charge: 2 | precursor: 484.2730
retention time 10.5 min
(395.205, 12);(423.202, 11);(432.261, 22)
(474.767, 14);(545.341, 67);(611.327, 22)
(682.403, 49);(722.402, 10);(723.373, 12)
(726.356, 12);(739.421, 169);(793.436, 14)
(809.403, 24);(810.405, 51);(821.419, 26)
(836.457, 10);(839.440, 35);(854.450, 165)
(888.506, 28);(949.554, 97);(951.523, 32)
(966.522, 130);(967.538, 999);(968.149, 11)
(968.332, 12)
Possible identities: {"LDGHLREK": "99%"}
Modifications: none
Formula: C41H70N14O13
Theoretical neutral mass: 966.5247 Da
Precursor mass error: +7.0 ppm
Matched intensity: 76%
Backbone bonds with an ion: 6 of 7
Source protein: Desmoplakin (DSP, P15924)
Protein's organism: Homo sapiens
Residues whose order the peaks leave open: R6-E7
Annotated peaks:
mz,ion
967.538,parent
739.421,y6
854.450,y7
545.341,y4
682.403,y5
821.419,b7
432.261,y3
793.436,a7
395.205,a4
423.202,b4
722.402,y6-NH3

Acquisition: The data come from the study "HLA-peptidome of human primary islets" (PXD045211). Species: Homo sapiens. The sample: material: pancreatic islets; clinical group: non-diabetic donor; treatment: none (untreated); extract: HLA class I-bound peptides (W6/32 immunoprecipitation). Sample preparation did not include digestion with a protease. Acquired on timsTOF SCP.